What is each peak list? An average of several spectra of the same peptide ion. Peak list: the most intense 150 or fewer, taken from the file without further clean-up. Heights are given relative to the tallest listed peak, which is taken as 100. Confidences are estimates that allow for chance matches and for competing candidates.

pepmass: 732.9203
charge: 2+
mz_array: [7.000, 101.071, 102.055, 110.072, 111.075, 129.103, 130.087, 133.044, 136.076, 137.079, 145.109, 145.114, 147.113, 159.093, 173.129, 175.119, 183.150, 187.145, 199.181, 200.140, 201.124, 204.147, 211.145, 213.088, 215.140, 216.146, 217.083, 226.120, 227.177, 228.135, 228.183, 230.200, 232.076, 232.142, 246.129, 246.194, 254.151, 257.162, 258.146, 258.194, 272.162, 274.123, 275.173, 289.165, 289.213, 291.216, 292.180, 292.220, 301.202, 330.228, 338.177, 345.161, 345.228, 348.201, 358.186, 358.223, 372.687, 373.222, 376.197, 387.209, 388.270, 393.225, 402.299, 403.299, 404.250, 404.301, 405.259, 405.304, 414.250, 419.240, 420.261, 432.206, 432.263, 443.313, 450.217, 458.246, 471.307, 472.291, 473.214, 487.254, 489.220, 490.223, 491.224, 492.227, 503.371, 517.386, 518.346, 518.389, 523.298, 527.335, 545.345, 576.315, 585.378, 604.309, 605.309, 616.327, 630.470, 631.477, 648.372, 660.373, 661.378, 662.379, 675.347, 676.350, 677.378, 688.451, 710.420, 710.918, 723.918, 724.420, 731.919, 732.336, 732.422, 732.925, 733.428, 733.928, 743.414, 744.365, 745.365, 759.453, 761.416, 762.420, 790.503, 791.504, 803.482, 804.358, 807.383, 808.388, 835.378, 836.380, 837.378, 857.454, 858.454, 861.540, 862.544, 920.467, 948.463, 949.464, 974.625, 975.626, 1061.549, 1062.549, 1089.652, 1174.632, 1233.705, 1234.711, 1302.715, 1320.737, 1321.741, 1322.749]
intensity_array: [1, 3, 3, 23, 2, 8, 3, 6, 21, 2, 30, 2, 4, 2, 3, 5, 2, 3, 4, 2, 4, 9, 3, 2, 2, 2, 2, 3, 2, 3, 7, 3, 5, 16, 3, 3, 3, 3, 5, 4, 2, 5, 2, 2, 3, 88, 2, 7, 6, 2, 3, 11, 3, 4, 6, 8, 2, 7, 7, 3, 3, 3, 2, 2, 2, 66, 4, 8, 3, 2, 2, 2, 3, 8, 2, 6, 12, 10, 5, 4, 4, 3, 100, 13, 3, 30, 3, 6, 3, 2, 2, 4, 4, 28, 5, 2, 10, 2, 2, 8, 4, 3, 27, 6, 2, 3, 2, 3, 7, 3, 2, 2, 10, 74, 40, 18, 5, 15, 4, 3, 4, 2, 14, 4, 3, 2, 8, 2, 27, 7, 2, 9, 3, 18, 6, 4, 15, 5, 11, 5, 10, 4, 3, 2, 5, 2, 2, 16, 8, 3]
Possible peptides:
#1 [iTRAQ4plex]-SGSDIAC[Carbamidomethyl]IILK[iTRAQ4plex] (very strong, 99%)
Formula: C58[13C]6H113N15[15N]2O19S
Theoretical neutral mass: 1463.8261 Da
Intensity explained: 68%
Order not shown by the fragments: none
Peak labels: 491.224 [b_4]; 291.216 [y_1]; 732.925 [p²⁺]; 404.301 [y_2]; 733.428 [p²⁺ 13C]; 145.109 [intact tag]; 517.386 [y_3]; 604.309 [b_5]; 675.347 [b_6]; 835.378 [b_7]; 861.540 [y_6]; 733.928 [p²⁺ 13C2]; 232.142 [b_1]; 948.463 [b_8]; 790.503 [y_5]; 492.227 [b_4 13C]; 974.625 [y_7]; 345.161 [IAC[Carbamidomethyl] internal]; 1061.549 [b_9]; 630.470 [y_4]; 204.147 [a_1]; 405.304 [y_2 13C]; 807.383 [a_7]; 376.197 [b_3]; 292.220 [y_1 13C]; 836.380 [b_7 13C]; 723.918 [p-H2O²⁺]; 133.044 [immonium C(cam)]; 518.389 [y_3 13C]; 458.246 [IAC[Carbamidomethyl]I internal]; 676.350 [b_6 13C]; 862.544 [y_6 13C]; 358.186 [b_3-H2O]; 274.123 [C[Carbamidomethyl]I internal]; 473.214 [b_4-H2O]; 949.464 [b_8 13C]; 1233.705 [y_10]; 975.626 [y_7 13C]; 605.309 [b_5 13C]; 232.076 [AC[Carbamidomethyl] internal]; 791.504 [y_5 13C]; 1062.549 [b_9 13C]; 920.467 [a_8]; 576.315 [a_5]; 348.201 [a_3]; 199.181 [II-CO internal]; 724.420 [p-H2O²⁺ 13C]; 246.129 [C[Carbamidomethyl]I-CO internal]; 1089.652 [y_8]; 387.209 [C[Carbamidomethyl]II internal]; 837.378 [b_7 13C2]; 1174.632 [b_10]; 227.177 [II internal]; 631.477 [y_4 13C]; 808.388 [a_7 13C]; 1234.711 [y_10 13C]; 289.165 [b_2]

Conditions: The sample was sourced from Plasmodium falciparum. Fragmentation = HCD.